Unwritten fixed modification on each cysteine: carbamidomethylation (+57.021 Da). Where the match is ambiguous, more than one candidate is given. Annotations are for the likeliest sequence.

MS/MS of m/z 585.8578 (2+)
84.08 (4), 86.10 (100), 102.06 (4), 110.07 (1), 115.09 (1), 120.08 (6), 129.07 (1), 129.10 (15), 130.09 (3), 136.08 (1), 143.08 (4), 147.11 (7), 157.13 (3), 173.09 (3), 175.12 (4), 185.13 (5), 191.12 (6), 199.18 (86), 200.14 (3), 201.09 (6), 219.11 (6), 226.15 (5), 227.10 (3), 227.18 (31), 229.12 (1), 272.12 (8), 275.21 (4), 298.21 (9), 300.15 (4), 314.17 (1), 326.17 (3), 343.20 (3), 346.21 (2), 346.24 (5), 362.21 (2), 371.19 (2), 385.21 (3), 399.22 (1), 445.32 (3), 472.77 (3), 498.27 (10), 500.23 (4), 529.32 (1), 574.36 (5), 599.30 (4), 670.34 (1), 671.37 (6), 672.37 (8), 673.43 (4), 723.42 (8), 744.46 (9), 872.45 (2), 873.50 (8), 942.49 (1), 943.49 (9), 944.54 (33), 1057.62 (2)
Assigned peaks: 147.11 [y1], 275.21 [y2], 346.24 [y3], 445.32 [y4], 574.36 [y5], 673.43 [y6], 744.46 [y7], 873.50 [y8], 944.54 [y9], 472.77 [y9^2], 1057.62 [y10], 529.32 [y10^2], 227.18 [b2], 298.21 [b3], 129.10 [y1-H2O], 130.09 [y1-NH3], 199.18 [a2], 157.13 [int(IA-CO)], 173.09 [int(AE-CO)], 185.13 [int(IA)], 200.14 [int(AK)], 201.09 [int(AE)], 229.12 [int(VE)], 272.12 [int(AEA)], 300.15 [int(EAV)], 314.17 [int(IAE)], 371.19 [int(AEAV)], 385.21 [int(IAEA)], 399.22 [int(AVEV)], 84.08 [K-NH3 immonium], 86.10 [L/I immonium], 102.06 [E immonium]
What it could be:
#1 LIAEAVEVAKK, probability 0.99
Formula: C53H95N13O16 | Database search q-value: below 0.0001 | Protein: beta-glucosidase (CCNA_03149, A0A0H3CBJ4) | Position in protein: 537-547 | Protein's organism: Caulobacter vibrioides | Neutral mass: 1169.701 Da

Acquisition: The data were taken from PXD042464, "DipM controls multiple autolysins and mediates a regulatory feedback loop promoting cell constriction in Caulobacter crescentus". Sample origin: Caulobacter vibrioides. The digesting enzyme was trypsin. The measurements used Q Exactive Plus as the mass spectrometer and HCD for fragmentation.